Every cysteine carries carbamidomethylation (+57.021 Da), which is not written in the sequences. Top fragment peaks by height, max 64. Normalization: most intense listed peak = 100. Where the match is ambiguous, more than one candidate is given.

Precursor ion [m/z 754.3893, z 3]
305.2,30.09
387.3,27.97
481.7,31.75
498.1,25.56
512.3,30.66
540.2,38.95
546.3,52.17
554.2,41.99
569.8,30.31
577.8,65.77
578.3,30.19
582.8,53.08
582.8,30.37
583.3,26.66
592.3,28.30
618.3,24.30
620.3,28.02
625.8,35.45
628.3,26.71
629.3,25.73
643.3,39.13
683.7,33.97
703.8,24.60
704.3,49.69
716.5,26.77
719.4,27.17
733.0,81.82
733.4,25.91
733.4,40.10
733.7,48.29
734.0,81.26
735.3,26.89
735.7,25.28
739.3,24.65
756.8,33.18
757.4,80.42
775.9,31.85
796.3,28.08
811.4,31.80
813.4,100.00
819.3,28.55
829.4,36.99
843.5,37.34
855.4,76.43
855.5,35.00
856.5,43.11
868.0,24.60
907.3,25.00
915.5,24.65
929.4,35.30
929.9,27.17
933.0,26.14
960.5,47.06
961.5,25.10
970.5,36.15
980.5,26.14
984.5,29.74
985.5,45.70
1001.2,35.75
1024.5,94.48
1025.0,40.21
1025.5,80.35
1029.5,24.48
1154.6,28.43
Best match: NGRLAMIGM[+15.9949]FGLEVQSHVTGK, uncertain, 60%; NGRLAM[+15.9949]IGMFGLEVQSHVTGK, uncertain, 40%
Positional isomers that this scan does not fully resolve.
Fragment ions for the first candidate:
mz,ion
305.2,y3
387.3,y4-NH3
512.3,b5
554.2,b10++
577.8,y11++
582.8,b11++
620.3,b17+++
628.3,y6
643.3,b6
704.3,b13++
739.3,b7-NH3 or y7-NH3
796.3,b8-NH3
813.4,b8
855.4,y8
929.4,b17++
960.5,b9
961.5,b9 M+1
984.5,y9
1029.5,b19++
1154.6,y11

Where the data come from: Sample from Euglena gracilis. Proteolysis: trypsin. Low-resolution MS/MS; allow 0.5 m/z on fragment masses.